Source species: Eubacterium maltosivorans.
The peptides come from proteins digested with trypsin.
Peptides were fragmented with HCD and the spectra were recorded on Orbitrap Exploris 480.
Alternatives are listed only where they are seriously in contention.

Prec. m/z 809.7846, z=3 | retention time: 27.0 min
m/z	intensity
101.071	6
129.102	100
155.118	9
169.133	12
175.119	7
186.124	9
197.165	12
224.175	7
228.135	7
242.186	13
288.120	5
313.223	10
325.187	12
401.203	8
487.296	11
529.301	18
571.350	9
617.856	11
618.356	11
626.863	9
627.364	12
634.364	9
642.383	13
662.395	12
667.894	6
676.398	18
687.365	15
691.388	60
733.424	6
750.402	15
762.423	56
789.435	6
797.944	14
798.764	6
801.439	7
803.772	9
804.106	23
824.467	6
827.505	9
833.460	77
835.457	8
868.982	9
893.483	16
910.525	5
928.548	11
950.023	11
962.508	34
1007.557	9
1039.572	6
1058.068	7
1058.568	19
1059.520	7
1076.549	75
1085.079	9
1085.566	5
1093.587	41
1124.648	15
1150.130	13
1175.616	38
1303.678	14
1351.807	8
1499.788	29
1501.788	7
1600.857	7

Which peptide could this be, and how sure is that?
KIATDIGKTPVQVNEAAGFVVNR
Chance of being right: 0.99

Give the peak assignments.
101.071 is imm Q, 175.119 is y1, 186.124 is int. GK, 224.175 is b2-H2O, 228.135 is int. VQ, 242.186 is b2, 288.120 is int. ATD, 313.223 is b3, 325.187 is int. PVQ, 401.203 is int. IATD, 487.296 is y4, 529.301 is b5, 617.856 is b12-H2O 2+, 618.356 is b12-NH3 2+, 626.863 is b12 2+, 627.364 is b12 2+ M+1, 634.364 is y5, 642.383 is b6, 667.894 is b13-NH3 2+, 676.398 is b13 2+, 691.388 is y6, 733.424 is b14 2+, 750.402 is y14 2+, 762.423 is y7, 789.435 is b15-NH3 2+, 797.944 is b15 2+, 803.772 is precursor-H2O 3+, 804.106 is precursor-NH3 3+, 824.467 is b16-H2O 2+, 827.505 is b8, 833.460 is y8, 868.982 is b17 2+, 893.483 is y17 2+, 910.525 is b9-H2O, 928.548 is b9, 950.023 is y18 2+, 962.508 is y9, 1007.557 is y19 2+, 1058.068 is y20 2+, 1059.520 is y10-NH3, 1076.549 is y10, 1085.079 is y21-NH3 2+, 1093.587 is y21 2+, 1124.648 is b11, 1150.130 is y22 2+, 1175.616 is y11, 1303.678 is y12, 1351.807 is b13, 1499.788 is y14, 1600.857 is y15

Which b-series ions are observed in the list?
b2, b3, b5, b6, b8, b9, b11, b12, b13, b14, b15 and b17.

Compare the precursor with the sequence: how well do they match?
Using the theoretical m/z of 809.7833, one obtains an error of +1.6 ppm.

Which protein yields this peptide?
3-hydroxybutyryl-CoA dehydrogenase (CPZ25_015205, A0A4P9CAI7), residues 164 to 186.

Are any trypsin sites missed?
2: after K1 and K8.